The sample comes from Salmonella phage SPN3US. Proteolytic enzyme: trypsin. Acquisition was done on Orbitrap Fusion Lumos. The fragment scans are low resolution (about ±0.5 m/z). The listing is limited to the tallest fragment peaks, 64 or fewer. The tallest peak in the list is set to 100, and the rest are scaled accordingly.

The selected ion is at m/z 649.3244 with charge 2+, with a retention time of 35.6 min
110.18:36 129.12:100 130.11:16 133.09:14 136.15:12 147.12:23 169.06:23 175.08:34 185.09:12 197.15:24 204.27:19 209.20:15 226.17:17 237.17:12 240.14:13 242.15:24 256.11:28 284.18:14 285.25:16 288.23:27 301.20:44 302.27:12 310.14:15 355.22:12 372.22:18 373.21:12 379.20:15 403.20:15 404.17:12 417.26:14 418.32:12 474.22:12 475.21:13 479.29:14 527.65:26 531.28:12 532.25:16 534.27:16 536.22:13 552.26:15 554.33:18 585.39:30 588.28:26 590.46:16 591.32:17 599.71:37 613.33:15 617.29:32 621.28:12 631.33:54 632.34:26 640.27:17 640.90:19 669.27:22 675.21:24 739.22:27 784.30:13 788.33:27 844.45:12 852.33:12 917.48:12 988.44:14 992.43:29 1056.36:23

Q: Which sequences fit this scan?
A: {"KIGFIGC[Carbamidomethyl]GNM[Oxidation]GK": "99%"}

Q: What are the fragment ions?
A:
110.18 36 n/a
129.12 100 y1-H2O
130.11 16 n/a
133.09 14 n/a
136.15 12 n/a
147.12 23 y1
169.06 23 n/a
175.08 34 n/a
185.09 12 n/a
197.15 24 n/a
204.27 19 n/a
209.20 15 n/a
226.17 17 n/a
237.17 12 n/a
240.14 13 n/a
242.15 24 b2
256.11 28 n/a
284.18 14 n/a
285.25 16 n/a
288.23 27 n/a
301.20 44 n/a
302.27 12 n/a
310.14 15 n/a
355.22 12 n/a
372.22 18 n/a
373.21 12 n/a
379.20 15 n/a
403.20 15 n/a
404.17 12 n/a
417.26 14 n/a
418.32 12 n/a
474.22 12 n/a
475.21 13 n/a
479.29 14 n/a
527.65 26 n/a
531.28 12 a5
532.25 16 n/a
534.27 16 n/a
536.22 13 n/a
552.26 15 n/a
554.33 18 n/a
585.39 30 y11^2+
588.28 26 n/a
590.46 16 n/a
591.32 17 n/a
599.71 37 n/a
613.33 15 n/a
617.29 32 n/a
621.28 12 n/a
631.33 54 n/a
632.34 26 n/a
640.27 17 precursor-H2O^2+
640.90 19 n/a
669.27 22 n/a
675.21 24 n/a
739.22 27 y7
784.30 13 n/a
788.33 27 n/a
844.45 12 n/a
852.33 12 y8
917.48 12 n/a
988.44 14 n/a
992.43 29 n/a
1056.36 23 y10

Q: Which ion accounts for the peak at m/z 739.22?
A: Assignment for m/z 739.22: y7, i.e. the last 7 residues (GCGNMGK), charge 1+.

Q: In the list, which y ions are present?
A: y1, y7, y8, y10 and y11.

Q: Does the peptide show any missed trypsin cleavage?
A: Missed after K1; count 1.